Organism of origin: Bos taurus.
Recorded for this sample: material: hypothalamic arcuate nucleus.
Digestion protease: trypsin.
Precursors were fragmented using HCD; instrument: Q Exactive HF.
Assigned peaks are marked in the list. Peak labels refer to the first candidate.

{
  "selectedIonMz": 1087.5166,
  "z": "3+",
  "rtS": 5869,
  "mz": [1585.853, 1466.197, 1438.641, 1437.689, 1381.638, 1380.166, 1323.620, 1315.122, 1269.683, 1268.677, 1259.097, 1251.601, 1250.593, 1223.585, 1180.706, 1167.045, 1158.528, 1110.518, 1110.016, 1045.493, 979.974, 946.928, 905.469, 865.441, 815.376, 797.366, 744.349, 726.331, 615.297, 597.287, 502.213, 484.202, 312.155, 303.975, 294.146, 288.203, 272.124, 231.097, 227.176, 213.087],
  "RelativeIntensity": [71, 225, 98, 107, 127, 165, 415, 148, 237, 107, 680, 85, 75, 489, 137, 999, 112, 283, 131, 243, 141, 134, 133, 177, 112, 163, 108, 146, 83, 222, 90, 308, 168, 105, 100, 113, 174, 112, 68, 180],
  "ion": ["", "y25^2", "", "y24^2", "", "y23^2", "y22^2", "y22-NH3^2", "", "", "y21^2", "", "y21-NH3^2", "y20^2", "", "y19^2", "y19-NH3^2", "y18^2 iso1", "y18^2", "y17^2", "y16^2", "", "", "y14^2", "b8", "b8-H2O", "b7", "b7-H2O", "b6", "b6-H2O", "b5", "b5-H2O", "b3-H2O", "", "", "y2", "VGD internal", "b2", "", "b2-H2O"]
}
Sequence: ETVGDLEAINEMNDELQENARETELELR
Confidence in the match: 0.90
Modifications: none; Molecular formula: C133H218N38O55S; Explained intensity: 82%; Bonds covered: 13 of 27; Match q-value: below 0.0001; Protein match: Dynactin subunit 1 (DCTN1, A0A3Q1LJA4); Position in protein: 497-524; Organism: Bos taurus; Precursor neutral mass: 3259.528 Da; Residues whose order the peaks leave open: E1-T2, N13-D14, E15-E26, L27-R28